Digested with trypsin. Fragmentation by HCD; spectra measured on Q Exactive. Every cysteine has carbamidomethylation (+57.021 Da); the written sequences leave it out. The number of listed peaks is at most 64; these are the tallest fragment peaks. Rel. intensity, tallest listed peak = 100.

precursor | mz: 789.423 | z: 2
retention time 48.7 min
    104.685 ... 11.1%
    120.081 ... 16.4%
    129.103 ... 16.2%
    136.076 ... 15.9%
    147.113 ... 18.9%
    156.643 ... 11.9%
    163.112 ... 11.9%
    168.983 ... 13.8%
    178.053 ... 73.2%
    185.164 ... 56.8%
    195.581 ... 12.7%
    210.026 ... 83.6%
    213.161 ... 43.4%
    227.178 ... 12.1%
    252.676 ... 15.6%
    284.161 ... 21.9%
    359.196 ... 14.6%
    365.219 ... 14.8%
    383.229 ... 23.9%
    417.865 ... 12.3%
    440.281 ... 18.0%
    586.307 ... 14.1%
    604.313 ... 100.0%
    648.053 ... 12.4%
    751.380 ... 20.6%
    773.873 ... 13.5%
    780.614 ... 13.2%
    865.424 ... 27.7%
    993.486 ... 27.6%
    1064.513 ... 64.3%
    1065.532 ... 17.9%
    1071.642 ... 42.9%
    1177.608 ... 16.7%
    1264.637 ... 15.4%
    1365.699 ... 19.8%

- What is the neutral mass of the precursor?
  The value is 1576.831 Da, the product of (m/z − 1.00728) and 2.

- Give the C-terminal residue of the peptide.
  K (lysine).

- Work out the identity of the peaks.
  147.113 y1 +K, 604.313 y5, 751.380 y6 +F, 865.424 y7 +N, 993.486 y8 +Q, 1064.513 y9 +A, 1177.608 y10 +I, 1264.637 y11 +S, 1365.699 y12 +T, 213.161 b2 +VL, 129.103 y1-H2O, 359.196 y3-NH3, 586.307 y5-H2O, 383.229 b4-H2O, 185.164 a2, 120.081 imm. F

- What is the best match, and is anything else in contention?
  VLTSIAQNFPMQTK
Probability: 99%
Lower-ranked matches: nothing close

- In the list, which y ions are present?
  y1, y5, y6, y7, y8, y9, y10, y11 and y12.

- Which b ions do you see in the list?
  b2.

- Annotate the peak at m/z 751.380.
  mz=751.380; ion=y6; description=the last 6 residues (FPMQTK), charge 1+